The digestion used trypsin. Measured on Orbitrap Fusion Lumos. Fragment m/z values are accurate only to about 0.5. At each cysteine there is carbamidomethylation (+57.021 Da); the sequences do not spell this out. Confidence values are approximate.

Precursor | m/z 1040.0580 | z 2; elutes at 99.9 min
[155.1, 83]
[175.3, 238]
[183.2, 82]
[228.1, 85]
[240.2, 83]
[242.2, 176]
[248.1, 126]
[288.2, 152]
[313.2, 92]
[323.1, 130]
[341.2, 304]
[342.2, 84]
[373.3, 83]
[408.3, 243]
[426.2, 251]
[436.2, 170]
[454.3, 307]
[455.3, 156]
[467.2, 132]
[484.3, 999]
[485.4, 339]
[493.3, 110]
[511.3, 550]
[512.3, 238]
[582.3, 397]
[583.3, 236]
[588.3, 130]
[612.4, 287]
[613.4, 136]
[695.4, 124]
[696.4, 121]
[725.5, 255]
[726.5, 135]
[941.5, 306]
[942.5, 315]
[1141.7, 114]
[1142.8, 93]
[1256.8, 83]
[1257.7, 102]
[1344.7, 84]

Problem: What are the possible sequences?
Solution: (-17.03)-QQTIGALQDTVSELQPVLR
Chance of being right: 0.99
Close rivals: -

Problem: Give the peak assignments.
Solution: y1 (175.3); b2 (240.2); y2 (288.2); a3 (313.2); b3-H2O (323.1); b3 (341.2); a4 (426.2); b4-H2O (436.2); b4 (454.3); y4-NH3 (467.2); y4 (484.3); y4 isotope (485.4); b5-H2O (493.3); b5 (511.3); b5 isotope (512.3); b6 (582.3); y5 (612.4); y5 isotope (613.4); b7 (695.4); y6 (725.5); y6 isotope (726.5); y8 (941.5); y10 (1141.7); y10 isotope (1142.8); y11 (1256.8)

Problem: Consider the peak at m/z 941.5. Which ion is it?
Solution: Identity of m/z 941.5: y8 - the last 8 residues (SELQPVLR), charge 1+.